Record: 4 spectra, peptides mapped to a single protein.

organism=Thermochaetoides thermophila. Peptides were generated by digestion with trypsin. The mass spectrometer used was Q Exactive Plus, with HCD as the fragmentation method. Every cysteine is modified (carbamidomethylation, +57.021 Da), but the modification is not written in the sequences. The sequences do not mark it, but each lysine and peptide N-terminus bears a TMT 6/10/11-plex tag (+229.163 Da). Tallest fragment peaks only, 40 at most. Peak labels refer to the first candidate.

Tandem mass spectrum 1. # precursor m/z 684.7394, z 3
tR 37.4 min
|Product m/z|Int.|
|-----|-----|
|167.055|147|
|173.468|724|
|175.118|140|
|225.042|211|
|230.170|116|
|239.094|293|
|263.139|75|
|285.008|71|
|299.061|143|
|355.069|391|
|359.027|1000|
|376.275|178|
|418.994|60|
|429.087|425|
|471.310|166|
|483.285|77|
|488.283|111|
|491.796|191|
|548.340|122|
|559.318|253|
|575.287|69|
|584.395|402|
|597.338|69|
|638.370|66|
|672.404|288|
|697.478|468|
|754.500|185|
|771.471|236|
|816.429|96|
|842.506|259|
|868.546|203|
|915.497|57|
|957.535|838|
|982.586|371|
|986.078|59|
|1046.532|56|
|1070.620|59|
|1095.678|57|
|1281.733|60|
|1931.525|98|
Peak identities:
175.118  y1
488.283  y4
559.318  y5
672.404  y6
771.471  y7
842.506  y8
957.535  y9
1070.620  y10
471.310  b2
584.395  b3
697.478  b4
754.500  b5
868.546  b6
982.586  b7
1095.678  b8
1281.733  b10
230.170  intact tag
Peptide: LQILGNNIDAVLAAIER
Conf.: 0.99

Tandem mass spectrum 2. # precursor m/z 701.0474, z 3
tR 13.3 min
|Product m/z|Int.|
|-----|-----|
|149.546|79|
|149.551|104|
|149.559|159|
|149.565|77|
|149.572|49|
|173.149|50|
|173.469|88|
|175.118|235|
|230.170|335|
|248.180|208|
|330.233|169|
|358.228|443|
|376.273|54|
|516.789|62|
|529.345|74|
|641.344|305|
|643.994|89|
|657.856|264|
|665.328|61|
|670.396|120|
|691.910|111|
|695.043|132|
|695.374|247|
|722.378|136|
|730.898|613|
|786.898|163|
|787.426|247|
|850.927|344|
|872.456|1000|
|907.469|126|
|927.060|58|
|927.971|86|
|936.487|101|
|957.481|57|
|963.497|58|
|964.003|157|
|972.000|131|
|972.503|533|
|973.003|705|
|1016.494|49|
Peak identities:
175.118  y1
529.345  y4
787.426  y6
1016.494  y8
730.898  y10++
872.456  y13++
358.228  b1
641.344  b4
657.856  b8++
722.378  b9++
786.898  b10++
850.927  b11++
907.469  b12++
964.003  b13++
330.233  a1
695.043  precursor-H2O+++
695.374  precursor-NH3+++
230.170  intact tag
Peptide: QPADSKNDEEQIIR
Conf.: 0.99

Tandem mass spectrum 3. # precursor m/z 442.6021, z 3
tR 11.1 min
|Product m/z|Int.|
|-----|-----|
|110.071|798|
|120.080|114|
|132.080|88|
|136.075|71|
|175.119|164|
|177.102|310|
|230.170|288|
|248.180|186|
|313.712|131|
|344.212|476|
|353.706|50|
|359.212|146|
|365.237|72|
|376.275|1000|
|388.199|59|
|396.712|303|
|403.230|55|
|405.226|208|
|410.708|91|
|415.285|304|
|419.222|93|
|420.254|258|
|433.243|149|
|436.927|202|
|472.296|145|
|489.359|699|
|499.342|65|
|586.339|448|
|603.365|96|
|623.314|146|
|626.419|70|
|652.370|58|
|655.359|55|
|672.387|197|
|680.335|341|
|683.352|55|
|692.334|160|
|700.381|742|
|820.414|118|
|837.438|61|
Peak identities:
376.275  y1
489.359  y2
626.419  y3
313.712  y3++
359.212  b1
472.296  b2
586.339  b3
700.381  b4
837.438  b5
419.222  b5++
683.352  b4-NH3
820.414  b5-NH3
410.708  b5-NH3++
672.387  a4
436.927  precursor-NH3+++
110.071  imm. H
230.170  intact tag
Peptide: ELNNHIK
Conf.: 0.99

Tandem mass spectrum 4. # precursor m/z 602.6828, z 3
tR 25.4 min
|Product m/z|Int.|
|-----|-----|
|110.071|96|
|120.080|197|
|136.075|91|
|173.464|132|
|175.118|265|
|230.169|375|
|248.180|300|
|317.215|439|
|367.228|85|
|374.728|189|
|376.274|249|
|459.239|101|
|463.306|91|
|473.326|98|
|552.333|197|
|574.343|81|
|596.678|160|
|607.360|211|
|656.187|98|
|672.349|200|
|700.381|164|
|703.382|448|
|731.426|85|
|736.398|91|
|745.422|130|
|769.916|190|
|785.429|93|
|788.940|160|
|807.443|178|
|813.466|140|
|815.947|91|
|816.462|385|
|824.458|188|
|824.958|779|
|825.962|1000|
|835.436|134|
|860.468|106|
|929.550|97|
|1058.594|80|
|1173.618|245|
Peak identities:
175.118  y1
317.215  y3++
374.728  y4++
552.333  y7++
745.422  y11++
574.343  b4
703.382  b5
816.462  b6
929.550  b7
1058.594  b8
1173.618  b9
731.426  y4-NH3
860.468  y5-NH3
596.678  precursor-H2O+++
230.169  intact tag
Peptide: SSLGELLEDTKR
Conf.: 0.99

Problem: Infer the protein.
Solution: Exocyst complex protein EXO70 (CTHT_0034090, G0S641, Chaetomium thermophilum).

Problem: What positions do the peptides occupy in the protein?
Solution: LQILGNNIDAVLAAIER (65-81), QPADSKNDEEQIIR (84-97), ELNNHIK (303-309), SSLGELLEDTKR (357-368).

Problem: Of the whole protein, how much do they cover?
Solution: That is 50 of 648 residues, so 8%.